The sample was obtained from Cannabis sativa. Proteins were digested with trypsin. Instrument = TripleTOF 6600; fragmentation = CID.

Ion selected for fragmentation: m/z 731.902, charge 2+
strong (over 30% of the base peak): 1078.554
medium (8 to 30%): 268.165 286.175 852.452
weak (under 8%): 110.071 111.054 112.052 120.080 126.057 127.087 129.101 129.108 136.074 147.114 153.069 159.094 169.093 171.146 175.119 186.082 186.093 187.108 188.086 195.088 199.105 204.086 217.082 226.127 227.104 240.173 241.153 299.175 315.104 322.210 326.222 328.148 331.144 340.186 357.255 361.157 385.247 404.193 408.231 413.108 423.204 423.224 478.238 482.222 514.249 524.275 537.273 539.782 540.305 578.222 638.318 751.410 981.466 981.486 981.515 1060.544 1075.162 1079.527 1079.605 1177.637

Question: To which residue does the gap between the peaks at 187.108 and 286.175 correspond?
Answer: The match is valine (V): gap 99.067, residue mass 99.068.

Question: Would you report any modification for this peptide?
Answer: Modifications to report: none.

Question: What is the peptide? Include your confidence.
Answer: VSVVPETLTFSQR (confidence 99%)

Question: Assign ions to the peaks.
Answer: 120.080 -> imm. F | 175.119 -> y1 | 187.108 -> b2 | 227.104 -> PE internal | 268.165 -> b3-H2O | 286.175 -> b3 | 328.148 -> PET internal | 385.247 -> b4 | 537.273 -> y4 | 539.782 -> y9(2+) | 638.318 -> y5 | 751.410 -> y6 | 852.452 -> y7 | 981.486 -> y8 | 1060.544 -> y9-H2O | 1078.554 -> y9 | 1177.637 -> y10

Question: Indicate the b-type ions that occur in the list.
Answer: b2, b3 and b4.

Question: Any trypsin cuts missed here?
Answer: No site was missed.